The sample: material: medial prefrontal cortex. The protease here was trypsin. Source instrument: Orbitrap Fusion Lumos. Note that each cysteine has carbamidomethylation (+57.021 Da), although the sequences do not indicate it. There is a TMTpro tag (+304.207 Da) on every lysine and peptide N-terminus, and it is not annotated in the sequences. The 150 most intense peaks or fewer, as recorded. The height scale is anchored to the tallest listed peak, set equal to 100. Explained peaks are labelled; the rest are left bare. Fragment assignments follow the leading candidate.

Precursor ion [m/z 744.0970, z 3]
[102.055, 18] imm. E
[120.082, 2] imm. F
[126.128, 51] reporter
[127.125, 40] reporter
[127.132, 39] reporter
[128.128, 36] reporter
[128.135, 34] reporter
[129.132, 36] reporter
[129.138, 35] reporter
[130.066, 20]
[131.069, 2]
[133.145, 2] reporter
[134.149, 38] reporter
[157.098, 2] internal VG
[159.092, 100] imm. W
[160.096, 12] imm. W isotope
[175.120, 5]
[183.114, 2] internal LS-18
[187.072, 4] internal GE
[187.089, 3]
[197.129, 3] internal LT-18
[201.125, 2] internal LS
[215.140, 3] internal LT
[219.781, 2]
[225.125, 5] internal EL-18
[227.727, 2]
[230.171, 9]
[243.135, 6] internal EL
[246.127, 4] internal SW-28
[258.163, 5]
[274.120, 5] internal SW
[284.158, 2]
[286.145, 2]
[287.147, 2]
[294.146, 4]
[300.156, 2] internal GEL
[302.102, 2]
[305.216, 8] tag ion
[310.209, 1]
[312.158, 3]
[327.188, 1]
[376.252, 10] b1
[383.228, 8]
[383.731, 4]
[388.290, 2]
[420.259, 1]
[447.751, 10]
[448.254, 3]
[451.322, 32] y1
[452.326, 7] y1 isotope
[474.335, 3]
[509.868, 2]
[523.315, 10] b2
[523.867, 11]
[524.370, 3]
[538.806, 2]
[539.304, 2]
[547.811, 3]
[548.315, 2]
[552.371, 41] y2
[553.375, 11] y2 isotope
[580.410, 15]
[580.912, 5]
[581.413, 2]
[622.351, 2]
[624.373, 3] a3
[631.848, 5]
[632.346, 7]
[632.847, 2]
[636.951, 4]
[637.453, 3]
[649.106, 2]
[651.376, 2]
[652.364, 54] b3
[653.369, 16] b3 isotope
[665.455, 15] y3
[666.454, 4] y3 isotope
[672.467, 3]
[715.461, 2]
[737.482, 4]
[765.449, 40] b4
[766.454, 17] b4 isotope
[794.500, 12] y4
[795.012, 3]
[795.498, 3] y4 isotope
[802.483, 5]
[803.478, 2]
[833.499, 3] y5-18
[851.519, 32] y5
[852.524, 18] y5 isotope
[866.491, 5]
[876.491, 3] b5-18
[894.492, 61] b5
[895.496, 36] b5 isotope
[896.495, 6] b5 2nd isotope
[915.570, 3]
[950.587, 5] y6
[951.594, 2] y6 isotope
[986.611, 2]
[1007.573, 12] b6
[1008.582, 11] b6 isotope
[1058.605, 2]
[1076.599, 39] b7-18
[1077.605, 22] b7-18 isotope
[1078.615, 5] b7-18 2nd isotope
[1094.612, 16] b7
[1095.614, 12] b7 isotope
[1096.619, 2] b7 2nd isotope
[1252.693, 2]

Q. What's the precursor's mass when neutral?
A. From (m/z − 1.00728) × 3 we get 2229.269 Da.

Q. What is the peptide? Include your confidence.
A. AFELELSWVGELTK 99%

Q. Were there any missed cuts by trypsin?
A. Zero missed sites.

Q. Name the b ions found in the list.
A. b1, b2, b3, b4, b5, b6 and b7.